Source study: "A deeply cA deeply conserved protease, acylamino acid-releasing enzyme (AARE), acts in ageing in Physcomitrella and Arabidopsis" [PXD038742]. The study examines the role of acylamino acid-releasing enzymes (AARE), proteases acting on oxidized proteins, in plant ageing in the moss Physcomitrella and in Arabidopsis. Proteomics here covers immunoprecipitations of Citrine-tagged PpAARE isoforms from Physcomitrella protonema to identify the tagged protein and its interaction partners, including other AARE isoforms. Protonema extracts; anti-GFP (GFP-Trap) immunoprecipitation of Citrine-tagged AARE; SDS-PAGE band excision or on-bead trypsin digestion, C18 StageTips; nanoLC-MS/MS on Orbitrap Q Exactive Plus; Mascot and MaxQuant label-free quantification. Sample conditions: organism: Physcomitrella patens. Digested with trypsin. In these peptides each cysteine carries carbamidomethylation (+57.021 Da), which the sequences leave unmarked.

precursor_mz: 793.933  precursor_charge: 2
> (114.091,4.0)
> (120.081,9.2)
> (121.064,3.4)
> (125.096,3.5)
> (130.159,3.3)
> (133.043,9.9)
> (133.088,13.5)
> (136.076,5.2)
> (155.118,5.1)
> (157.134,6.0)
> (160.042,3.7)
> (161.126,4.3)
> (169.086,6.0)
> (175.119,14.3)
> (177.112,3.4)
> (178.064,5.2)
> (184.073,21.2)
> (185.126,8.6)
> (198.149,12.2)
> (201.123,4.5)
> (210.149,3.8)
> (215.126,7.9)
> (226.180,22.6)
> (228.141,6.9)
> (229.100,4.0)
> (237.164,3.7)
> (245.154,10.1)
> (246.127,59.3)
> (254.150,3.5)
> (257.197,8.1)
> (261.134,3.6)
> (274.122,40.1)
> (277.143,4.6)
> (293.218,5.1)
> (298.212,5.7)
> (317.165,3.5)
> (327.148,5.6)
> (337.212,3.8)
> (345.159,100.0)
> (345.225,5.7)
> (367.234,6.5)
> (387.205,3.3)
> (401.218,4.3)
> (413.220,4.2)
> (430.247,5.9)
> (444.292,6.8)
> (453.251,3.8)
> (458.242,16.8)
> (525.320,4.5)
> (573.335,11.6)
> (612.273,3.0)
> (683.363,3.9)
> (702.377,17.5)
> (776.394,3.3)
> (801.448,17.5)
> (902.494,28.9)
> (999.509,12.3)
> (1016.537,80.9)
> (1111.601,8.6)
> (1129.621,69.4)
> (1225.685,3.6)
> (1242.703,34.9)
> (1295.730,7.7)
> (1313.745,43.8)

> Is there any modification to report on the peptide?
No.

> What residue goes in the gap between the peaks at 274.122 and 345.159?
The gap comes to 71.037. The residue that fits is alanine (A), residue mass 71.037.

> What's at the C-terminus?
Arginine, symbol R.

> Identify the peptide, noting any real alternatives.
CLALLNTVEEVVAR
Probability correct: 99%
Other possibilities: none in contention

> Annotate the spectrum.
ion	m/z
y1 +R	175.119
y3 +VA	345.225
y4 +V	444.292
y5 +E	573.335
y6 +E	702.377
y7 +V	801.448
y8 +T	902.494
y9 +N	1016.537
y10 +L	1129.621
y11 +L	1242.703
y12 +A	1313.745
b2 +CL	274.122
b3 +A	345.159
b4 +L	458.242
y9-NH3	999.509
y10-H2O	1111.601
y11-NH3	1225.685
y12-H2O	1295.730
b3-H2O	327.148
a1	133.043
a2	246.127
a3	317.165
a4	430.247
internal TV	201.123
internal LAL	298.212